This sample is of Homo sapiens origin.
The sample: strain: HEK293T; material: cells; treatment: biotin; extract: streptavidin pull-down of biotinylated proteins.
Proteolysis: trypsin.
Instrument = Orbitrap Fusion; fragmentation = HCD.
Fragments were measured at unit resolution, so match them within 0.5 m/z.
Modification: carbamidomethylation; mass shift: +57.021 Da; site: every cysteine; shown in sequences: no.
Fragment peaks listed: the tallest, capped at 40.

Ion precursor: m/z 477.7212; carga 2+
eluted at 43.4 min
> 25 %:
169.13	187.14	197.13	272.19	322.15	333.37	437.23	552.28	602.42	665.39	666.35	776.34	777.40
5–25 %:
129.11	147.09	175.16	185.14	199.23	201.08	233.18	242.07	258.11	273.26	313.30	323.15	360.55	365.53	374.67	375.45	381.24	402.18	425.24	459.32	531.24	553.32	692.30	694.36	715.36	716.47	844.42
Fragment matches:
- 175.16: y1
- 531.24: y4
- 694.36: y5
- 552.28: b4
- 233.18: a2
- 553.32: b4 isotope
Possible sequences:
1) EMYQDLR: 0.90
Formula: C40H63N11O14S
Explained intensity: 17%
Bond coverage: 4 of 6
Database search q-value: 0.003
Protein: Germinal-center associated nuclear protein (MCM3AP, O60318)
Residues: 788-794
Species: Homo sapiens